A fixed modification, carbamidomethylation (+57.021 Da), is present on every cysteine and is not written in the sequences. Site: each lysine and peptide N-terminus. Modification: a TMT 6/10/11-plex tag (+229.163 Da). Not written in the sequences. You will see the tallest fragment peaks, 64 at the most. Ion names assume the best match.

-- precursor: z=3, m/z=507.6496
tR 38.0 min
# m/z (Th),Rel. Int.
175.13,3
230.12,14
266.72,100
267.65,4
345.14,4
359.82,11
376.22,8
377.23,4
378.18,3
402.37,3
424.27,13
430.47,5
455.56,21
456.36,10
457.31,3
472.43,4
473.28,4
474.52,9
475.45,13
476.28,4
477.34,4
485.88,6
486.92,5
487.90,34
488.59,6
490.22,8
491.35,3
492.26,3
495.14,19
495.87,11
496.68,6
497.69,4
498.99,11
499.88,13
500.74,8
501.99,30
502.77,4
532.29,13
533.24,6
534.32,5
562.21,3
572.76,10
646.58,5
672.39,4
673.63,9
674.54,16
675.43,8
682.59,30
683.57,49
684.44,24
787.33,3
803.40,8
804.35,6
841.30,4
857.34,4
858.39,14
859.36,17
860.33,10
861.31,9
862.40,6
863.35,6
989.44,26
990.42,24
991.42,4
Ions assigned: y(1) = 175.13, y(2)^2 = 266.72, y(4)^2 = 359.82, b(3)^2 = 402.37, y(5)^2 = 424.27, b(5)^2 = 495.14, p-H2O^3 = 501.99, y(2) = 532.29, y(2) M+1 = 533.24, b(2) = 674.54, b(2) M+1 = 675.43, b(3) = 803.40, b(5) = 989.44
Sequence: KSEADKR - medium, 80%
Neutral mass: 1519.927 Da

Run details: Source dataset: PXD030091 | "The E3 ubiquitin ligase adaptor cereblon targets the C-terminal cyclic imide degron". Species listed for the study: Homo sapiens and Bos taurus. Sample conditions: strain: MM.1S; material: cells. Proteins were subjected to digestion with trypsin. The measurements used Orbitrap Fusion Lumos as the mass spectrometer and CID for fragmentation. Fragment tolerance: 0.5 m/z.